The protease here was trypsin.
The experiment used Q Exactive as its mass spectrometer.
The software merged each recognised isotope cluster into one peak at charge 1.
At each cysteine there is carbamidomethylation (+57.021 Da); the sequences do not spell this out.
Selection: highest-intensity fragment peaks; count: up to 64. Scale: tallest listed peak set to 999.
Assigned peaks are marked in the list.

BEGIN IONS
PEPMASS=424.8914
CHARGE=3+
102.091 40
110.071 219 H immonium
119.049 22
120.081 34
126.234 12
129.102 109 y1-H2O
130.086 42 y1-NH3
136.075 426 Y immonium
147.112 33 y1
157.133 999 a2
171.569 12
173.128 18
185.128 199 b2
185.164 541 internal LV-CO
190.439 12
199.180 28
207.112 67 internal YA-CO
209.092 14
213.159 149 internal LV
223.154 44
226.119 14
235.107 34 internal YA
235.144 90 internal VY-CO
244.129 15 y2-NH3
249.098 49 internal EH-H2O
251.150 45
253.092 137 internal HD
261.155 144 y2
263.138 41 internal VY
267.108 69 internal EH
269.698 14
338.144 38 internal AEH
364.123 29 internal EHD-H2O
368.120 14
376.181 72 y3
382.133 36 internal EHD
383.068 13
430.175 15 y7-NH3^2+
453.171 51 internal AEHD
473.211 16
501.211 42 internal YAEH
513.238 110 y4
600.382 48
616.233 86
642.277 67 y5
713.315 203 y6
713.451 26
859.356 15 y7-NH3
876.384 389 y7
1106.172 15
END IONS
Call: AILVYAEHDNK
Confidence: 0.99
Other possibilities: none found
Formula: C57H89N15O18
Monoisotopic mass: 1271.6510 Da
Intensity explained: 89%
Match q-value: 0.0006